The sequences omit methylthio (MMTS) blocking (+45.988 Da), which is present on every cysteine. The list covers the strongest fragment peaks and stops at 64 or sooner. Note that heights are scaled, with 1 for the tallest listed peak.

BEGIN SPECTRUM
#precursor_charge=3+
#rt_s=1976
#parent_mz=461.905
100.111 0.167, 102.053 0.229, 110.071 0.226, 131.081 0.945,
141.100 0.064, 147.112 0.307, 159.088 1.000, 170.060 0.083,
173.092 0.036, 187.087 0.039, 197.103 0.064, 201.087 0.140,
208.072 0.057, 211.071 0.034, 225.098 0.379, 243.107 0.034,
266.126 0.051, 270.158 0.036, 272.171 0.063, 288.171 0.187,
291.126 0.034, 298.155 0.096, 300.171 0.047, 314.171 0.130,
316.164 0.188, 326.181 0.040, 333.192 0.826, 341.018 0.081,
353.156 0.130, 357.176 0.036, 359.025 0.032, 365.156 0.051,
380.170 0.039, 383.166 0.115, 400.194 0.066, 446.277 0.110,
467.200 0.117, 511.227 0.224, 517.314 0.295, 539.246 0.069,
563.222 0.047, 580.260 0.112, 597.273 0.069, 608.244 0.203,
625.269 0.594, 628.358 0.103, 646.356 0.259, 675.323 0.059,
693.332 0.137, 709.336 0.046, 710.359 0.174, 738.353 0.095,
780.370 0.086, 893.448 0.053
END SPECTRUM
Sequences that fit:
  SASHQNIEAIWK (prob. 99%)
Formula: C61H94N18O19; Calculated monoisotopic mass: 1382.6943 Da; Explained intensity: 66%; Backbone bonds with an ion: 8 of 11
Annotated peaks: 147.112 -> y1; 333.192 -> y2; 446.277 -> y3; 517.314 -> y4; 646.356 -> y5; 383.166 -> b4; 511.227 -> b5; 625.269 -> b6; 738.353 -> b7; 316.164 -> y2-NH3; 365.156 -> b4-H2O; 608.244 -> b6-NH3; 131.081 -> a2; 597.273 -> a6; 710.359 -> a7; 173.092 -> int. EA-CO; 197.103 -> int. SH-CO; 201.087 -> int. EA; 225.098 -> int. SH; 243.107 -> int. QN; 266.126 -> int. HQ; 300.171 -> int. IW; 314.171 -> int. IEA; 353.156 -> int. SHQ; 357.176 -> int. NIE; 380.170 -> int. HQN; 467.200 -> int. SHQN; 110.071 -> immonium H

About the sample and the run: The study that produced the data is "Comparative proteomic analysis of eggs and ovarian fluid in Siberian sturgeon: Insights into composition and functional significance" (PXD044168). Organism: Acipenser baerii. Peptides were generated by digestion with trypsin. Instrument of acquisition: Orbitrap Exploris 480.